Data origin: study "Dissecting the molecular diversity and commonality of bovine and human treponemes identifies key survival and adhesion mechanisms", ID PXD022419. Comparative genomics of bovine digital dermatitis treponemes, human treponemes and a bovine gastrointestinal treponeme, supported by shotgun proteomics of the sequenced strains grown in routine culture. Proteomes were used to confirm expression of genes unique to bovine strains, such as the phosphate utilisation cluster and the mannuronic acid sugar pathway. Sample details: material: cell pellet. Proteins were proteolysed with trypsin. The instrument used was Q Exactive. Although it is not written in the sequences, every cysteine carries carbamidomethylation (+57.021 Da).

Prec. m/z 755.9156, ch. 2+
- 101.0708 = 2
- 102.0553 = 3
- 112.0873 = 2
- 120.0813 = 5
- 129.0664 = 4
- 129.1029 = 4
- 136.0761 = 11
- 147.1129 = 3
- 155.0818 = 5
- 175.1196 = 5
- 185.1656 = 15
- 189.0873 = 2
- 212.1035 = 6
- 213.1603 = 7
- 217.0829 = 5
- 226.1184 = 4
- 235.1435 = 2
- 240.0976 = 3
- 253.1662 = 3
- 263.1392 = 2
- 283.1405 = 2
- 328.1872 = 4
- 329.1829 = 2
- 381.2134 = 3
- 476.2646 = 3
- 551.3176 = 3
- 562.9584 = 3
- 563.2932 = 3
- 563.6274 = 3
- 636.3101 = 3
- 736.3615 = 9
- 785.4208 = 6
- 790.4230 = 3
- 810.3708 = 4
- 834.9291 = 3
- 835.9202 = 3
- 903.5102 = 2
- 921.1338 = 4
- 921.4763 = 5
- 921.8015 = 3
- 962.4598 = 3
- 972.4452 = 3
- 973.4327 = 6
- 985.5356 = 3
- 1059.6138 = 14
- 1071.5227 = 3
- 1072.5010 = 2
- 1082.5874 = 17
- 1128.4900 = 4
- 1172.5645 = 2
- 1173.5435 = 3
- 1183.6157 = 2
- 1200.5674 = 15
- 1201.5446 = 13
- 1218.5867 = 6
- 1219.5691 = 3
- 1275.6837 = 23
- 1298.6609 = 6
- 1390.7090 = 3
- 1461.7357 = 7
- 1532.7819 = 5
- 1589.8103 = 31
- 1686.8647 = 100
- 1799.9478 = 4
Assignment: LVDTPSLSFGLYAK
Match confidence: firm
Modifications: none | Theoretical neutral mass: 1509.8079 Da | Bond coverage: 8 of 13 | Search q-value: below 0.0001 | Neutral mass: 1509.817 Da | Stretches of unproven order: L1-V2, S6-L7, S8-F9, G10-L11, Y12-A13
Peak assignments: 120.0813 Imm-F | 129.1029 y1-H2O | 136.0761 Imm-Y | 147.1129 y1 | 185.1656 a2 | 213.1603 b2 | 328.1872 b3 | 381.2134 y3 | 551.3176 y5 | 785.4208 y7 | 985.5356 y9 | 1082.5874 y10 | 1298.6609 y12
Likely co-fragmented peptide: QQGEDRIYVEIPGAADTDRINSIIMGR (4+), giving 175.1196 y1 | 476.2646 y4 | 790.4230 y7 | 903.5102 y8 | 1059.6138 y9 | 1275.6837 y11 | 1390.7090 y12 | 1532.7819 y14 | 1589.8103 y15 | 1686.8647 y16 | 1799.9478 y17